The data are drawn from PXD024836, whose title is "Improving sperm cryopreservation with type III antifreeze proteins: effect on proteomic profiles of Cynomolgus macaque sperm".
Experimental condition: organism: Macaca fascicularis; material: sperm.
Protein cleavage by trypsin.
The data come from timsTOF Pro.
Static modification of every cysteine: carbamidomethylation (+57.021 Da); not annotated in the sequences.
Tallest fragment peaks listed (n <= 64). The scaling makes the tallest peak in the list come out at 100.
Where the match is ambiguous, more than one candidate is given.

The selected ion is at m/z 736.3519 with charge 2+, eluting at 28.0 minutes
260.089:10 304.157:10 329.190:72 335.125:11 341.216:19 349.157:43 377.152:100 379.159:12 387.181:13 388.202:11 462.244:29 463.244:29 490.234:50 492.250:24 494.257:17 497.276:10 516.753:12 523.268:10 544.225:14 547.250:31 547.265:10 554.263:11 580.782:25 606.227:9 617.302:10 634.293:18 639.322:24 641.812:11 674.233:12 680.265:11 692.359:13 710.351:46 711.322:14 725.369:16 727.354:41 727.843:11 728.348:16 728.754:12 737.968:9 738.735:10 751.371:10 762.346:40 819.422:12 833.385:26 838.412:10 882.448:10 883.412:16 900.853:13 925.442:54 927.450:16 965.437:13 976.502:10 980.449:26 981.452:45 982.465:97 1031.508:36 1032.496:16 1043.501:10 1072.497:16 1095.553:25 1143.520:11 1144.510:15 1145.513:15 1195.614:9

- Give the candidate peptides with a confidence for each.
  (pyro)-QAGHLGSQAFYPGR (99%)

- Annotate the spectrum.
  329.19  y3
349.16  a4
377.15  b4
462.24  a5
490.23  b5
492.25  y4
547.27  b6
634.29  b7
639.32  y5
710.35  y6
727.35  prec-H2O++
727.84  prec-NH3++
728.35  prec-NH3++ isotope
762.35  b8
833.39  b9
838.41  y7
925.44  y8
965.44  y9-NH3
980.45  b10
982.47  y9
1095.55  y10
1143.52  b11

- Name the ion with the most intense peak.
  m/z 377.152 is identified as b4, representing the first 4 residues (QAGH), charge 1+.

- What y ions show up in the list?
  y3, y4, y5, y6, y7, y8, y9 and y10.